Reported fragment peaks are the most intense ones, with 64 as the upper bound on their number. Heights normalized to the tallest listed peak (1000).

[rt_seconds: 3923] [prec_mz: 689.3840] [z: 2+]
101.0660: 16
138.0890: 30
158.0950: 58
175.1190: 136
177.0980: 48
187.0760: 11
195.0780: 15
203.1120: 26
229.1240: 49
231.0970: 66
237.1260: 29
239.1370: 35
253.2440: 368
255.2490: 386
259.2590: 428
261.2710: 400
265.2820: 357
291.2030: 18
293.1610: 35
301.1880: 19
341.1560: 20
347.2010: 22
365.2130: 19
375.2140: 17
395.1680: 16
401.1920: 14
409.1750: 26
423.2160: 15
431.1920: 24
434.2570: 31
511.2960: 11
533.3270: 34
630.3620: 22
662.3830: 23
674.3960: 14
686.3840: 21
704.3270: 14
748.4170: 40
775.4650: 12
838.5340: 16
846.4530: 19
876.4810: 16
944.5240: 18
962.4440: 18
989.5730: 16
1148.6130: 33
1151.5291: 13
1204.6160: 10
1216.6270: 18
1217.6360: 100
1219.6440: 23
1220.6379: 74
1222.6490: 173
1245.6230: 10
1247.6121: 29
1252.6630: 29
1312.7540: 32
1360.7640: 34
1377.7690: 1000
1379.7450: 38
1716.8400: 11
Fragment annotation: y(1)-17 = 158.0950 | y(1) = 175.1190 | b(1) = 434.2570 | b(2) = 533.3270 | y(5) = 630.3620 | b(4) = 748.4170 | b(5) = 876.4810 | y(8) = 944.5240 | b(6) = 989.5730 | precursor = 1377.7690
Candidates:
1) [TMTpro]-EVQSQLVDR - 0.90
Mods: a TMTpro tag on the N-terminus
Molecular formula: C52[13C]7H101N15[15N]2O20
Bonds covered: 6 of 8
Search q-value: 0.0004
Measured neutral mass: 1376.753 Da
Order not shown by the fragments: Q3-S4, V7-D8

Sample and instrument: The biological source of the sample is Cricetulus griseus. Experimental condition: run type: fraction series; strain: CHO-K1 GS; material: cells; extract: tryptic peptides, high pH reversed-phase fraction; fraction: fraction 1. The protease here was trypsin. What were the spectra measured on? timsTOF Pro.